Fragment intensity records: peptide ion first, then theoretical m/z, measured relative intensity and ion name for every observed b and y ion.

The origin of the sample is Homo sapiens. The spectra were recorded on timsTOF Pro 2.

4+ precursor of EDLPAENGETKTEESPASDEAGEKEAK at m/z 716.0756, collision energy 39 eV
147.113, 100 = y1
218.150, 37 = y2
245.077, 50 = b2
347.193, 37 = y3
475.287, 26 = y4
604.330, 25 = y5
661.352, 33 = y6
724.331, 20 = y14^2
732.389, 15 = y7
864.384, 35 = b16^2
976.458, 39 = y9
1056.448, 52 = b10
1134.527, 15 = y11
1168.522, 35 = y22^2
1231.580, 20 = y12

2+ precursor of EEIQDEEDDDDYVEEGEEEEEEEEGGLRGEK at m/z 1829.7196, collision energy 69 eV
615.262, 83 = b5
659.383, 72 = y6
716.405, 47 = y7
873.347, 45 = b7
974.490, 93 = y9
1103.533, 15 = y10
1218.428, 72 = b10
1232.575, 17 = y11
1361.618, 18 = y12
1619.703, 62 = y14
1724.629, 40 = b14
1805.767, 100 = y16
1934.810, 17 = y17

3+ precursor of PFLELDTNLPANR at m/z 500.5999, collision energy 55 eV
175.119, 13 = y1
229.130, 6 = y4^2
245.128, 40 = b2
289.162, 24 = y2
358.213, 16 = b3
360.199, 21 = y3
457.252, 100 = y4
487.255, 29 = b4
570.336, 13 = y5
600.339, 7 = b5
684.379, 4 = y6
715.366, 7 = b6
785.426, 6 = y7
900.453, 7 = y8

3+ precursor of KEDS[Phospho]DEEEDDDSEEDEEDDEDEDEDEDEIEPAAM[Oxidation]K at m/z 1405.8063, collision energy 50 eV
147.113, 35 = y1
294.148, 16 = y2
365.185, 16 = y3
373.172, 30 = b3
436.222, 26 = y4
533.275, 100 = y5
540.170, 22 = b4
655.197, 18 = b5
662.318, 61 = y6
694.206, 25 = b11^2
775.402, 26 = y7
784.240, 55 = b6
802.244, 22 = b13^2
904.444, 25 = y8
913.282, 20 = b7
924.279, 8 = b15^2
940.865, 3 = y16^2
1019.471, 21 = y9
1042.325, 10 = b8
1053.321, 8 = b17^2
1148.514, 24 = y10
1157.352, 17 = b9
1184.934, 21 = y20^2
1263.541, 35 = y11
1272.379, 19 = b10
1290.383, 12 = b21^2
1306.969, 16 = y22^2
1354.904, 20 = b22^2
1387.406, 23 = b11
1392.583, 47 = y12
1472.520, 7 = y25^2
1474.438, 19 = b12
1507.610, 14 = y13
1534.452, 19 = b25^2
1603.480, 13 = b13
1636.653, 16 = y14
1732.523, 9 = b14
1751.680, 9 = y15
1847.550, 12 = b15
1880.723, 3 = y16
1976.592, 20 = b16
1995.750, 13 = y17

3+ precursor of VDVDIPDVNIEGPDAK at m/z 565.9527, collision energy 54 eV
215.103, 92 = b2
218.150, 65 = y2
314.171, 70 = b3
333.177, 57 = y3
429.198, 95 = b4
430.230, 78 = y4
487.251, 100 = y5
542.282, 36 = b5
616.294, 20 = y6
639.335, 40 = b6
729.378, 63 = y7
843.421, 54 = y8
942.489, 59 = y9

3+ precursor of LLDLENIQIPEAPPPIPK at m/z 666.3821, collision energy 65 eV
227.175, 40 = b2
244.166, 85 = y2
342.202, 100 = b3
454.302, 19 = y4
473.274, 16 = y9^2
551.355, 60 = y5
584.329, 37 = b5
648.408, 65 = y6
698.372, 27 = b6
719.445, 11 = y7
811.456, 18 = b7
848.488, 31 = y8
939.515, 28 = b8
945.540, 20 = y9
1058.625, 15 = y10

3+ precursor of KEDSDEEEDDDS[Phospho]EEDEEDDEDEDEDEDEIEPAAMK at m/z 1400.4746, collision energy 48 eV
147.113, 45 = y1
278.153, 17 = y2
349.190, 26 = y3
373.172, 36 = b3
420.228, 19 = y4
460.204, 19 = b4
517.280, 100 = y5
575.231, 26 = b5
646.323, 46 = y6
704.273, 17 = b6
759.407, 28 = y7
802.244, 15 = b13^2
833.316, 23 = b7
888.450, 25 = y8
962.359, 41 = b8
1003.477, 23 = y9
1077.385, 17 = b9
1112.416, 3 = y19^2
1132.519, 10 = y10
1192.412, 20 = b10
1232.869, 17 = b20^2
1234.450, 6 = y21^2
1247.546, 17 = y11
1290.383, 13 = b21^2
1298.972, 19 = y22^2
1307.439, 15 = b11
1354.904, 12 = b22^2
1376.589, 9 = y12
1474.438, 3 = b12
1491.616, 8 = y13
1504.506, 15 = y25^2
1534.452, 13 = b25^2
1562.019, 17 = y26^2
1603.480, 11 = b13
1619.533, 14 = y27^2
1620.658, 7 = y14
1656.487, 16 = b27^2
1684.054, 16 = y28^2
1721.008, 13 = b28^2
1732.523, 14 = b14
1735.685, 14 = y15
1748.575, 15 = y29^2
1842.072, 12 = b30^2
1847.550, 15 = b15
1864.728, 11 = y16
1890.598, 11 = b31^2
1976.592, 3 = b16
1979.755, 3 = y17